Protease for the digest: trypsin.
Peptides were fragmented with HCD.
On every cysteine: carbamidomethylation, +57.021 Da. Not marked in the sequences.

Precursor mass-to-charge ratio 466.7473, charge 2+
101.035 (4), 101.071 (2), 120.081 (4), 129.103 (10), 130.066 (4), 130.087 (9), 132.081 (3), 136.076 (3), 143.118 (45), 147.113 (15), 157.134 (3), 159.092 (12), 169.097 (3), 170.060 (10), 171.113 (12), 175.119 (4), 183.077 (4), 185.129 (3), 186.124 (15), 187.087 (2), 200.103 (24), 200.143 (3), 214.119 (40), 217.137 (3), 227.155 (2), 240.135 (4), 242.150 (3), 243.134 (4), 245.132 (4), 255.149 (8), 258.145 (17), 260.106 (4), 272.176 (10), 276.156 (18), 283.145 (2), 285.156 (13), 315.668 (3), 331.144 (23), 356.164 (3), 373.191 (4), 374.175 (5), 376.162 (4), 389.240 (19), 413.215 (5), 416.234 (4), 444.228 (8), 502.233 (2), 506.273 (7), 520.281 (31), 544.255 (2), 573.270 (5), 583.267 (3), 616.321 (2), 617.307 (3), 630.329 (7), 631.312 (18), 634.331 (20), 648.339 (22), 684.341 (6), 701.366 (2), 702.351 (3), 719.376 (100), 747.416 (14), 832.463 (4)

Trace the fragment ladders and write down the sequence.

Neutral precursor mass: 931.480 Da, from m/z 466.7473 at charge 2+.

Take water plus a proton (19.018) as the start and read the y series from the C-terminus:
y1 147.113: +128.095 = K
y2 276.156: +129.043 = E
y3 389.240: +113.084 = L/I
y4 520.281: +131.041 = M
y5 648.339: +128.058 = Q
y6 719.376: +71.037 = A
y7 832.463: +113.087 = L/I
Intact peptide (MH+) less the final y ion: 100.02 = G with the terminal +43.01

b series | from N-terminus | start H+ (1.007):
b1 101.035: +100.028 = G with the terminal +43.01
b2 214.119: +113.084 = L/I
b3 285.156: +71.037 = A
b4 413.215: +128.059 = Q
b5 544.255: +131.040 = M
Subtracting water and the last b ion from MH+: 370.22 = unidentified residues

The match is the peptide (carb)-GIAQMLEK. Its calculated mass is 931.480 Da. The mass differences alone cannot distinguish L from I.

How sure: 0.99
Fragment matches: y1 +K = 147.113, y2 +E = 276.156, y3 +L = 389.240, y4 +M = 520.281, y5 +Q = 648.339, y6 +A = 719.376, y7 +I = 832.463, b1 +(carb)-G = 101.035, b2 +I = 214.119, b3 +A = 285.156, b4 +Q = 413.215, b5 +M = 544.255, y1-18 = 129.103, y1-17 = 130.087, y2-18 = 258.145, y5-18 = 630.329, y5-17 = 631.312, y5-18^2 = 315.668, y6-18 = 701.366, y6-17 = 702.351, a2 = 186.124, int IA-28 = 157.134, int IA = 185.129, int AQ = 200.103, int ML-28 = 217.137, int LE = 243.134, int ML = 245.132, int QM = 260.106, int AQM = 331.144, int MLE-18 = 356.164, int QML = 373.191, int MLE = 374.175, int IAQM = 444.228, int QMLE = 502.233, immonium Q = 101.071